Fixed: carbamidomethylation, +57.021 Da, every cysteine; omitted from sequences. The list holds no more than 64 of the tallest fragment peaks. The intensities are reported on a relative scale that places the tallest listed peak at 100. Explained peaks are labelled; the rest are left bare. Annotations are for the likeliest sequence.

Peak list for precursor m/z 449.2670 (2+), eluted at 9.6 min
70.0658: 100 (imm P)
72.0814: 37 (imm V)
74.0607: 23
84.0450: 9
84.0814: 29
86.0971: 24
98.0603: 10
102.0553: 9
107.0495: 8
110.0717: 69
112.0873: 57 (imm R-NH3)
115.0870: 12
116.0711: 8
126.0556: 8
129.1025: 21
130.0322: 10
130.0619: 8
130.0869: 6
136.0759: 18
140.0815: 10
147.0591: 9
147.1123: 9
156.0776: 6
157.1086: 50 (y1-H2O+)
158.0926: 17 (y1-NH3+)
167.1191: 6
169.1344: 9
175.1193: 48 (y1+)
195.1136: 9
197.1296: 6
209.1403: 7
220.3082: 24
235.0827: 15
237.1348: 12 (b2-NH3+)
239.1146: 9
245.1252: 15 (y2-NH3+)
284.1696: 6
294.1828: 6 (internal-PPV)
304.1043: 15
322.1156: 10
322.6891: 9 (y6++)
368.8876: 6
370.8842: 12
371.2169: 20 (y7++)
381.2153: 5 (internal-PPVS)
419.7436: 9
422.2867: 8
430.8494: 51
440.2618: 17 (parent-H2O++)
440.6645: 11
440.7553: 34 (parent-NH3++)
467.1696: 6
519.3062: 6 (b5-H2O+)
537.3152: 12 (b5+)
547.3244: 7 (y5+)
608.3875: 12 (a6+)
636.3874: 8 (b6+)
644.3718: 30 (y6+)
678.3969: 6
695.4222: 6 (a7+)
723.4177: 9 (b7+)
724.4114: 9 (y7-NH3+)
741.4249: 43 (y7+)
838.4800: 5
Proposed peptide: RPPVSVSR, probability 99%
Bond coverage: 6 of 7
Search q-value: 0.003
Taxon: Saccharomyces cerevisiae
Peptide ends: one end was not made by the enzyme
Order not shown by the fragments: V4-S5

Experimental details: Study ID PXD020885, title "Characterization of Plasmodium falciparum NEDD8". Origin (species): Saccharomyces cerevisiae. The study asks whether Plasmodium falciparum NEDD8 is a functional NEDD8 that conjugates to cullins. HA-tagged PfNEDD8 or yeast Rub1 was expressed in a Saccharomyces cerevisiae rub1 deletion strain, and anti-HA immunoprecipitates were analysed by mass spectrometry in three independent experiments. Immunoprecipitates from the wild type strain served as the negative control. Experimental condition: strain: BY4741; material: anti-HA immunoprecipitate of cell lysate; genotype: rub1 deletion expressing HA-tagged P. falciparum NEDD8; treatment: anti-HA immunoprecipitation; medium: YPD; extract: in-gel tryptic digest. Peptides were generated by digestion with trypsin. Precursors were fragmented using HCD; instrument: Q Exactive HF.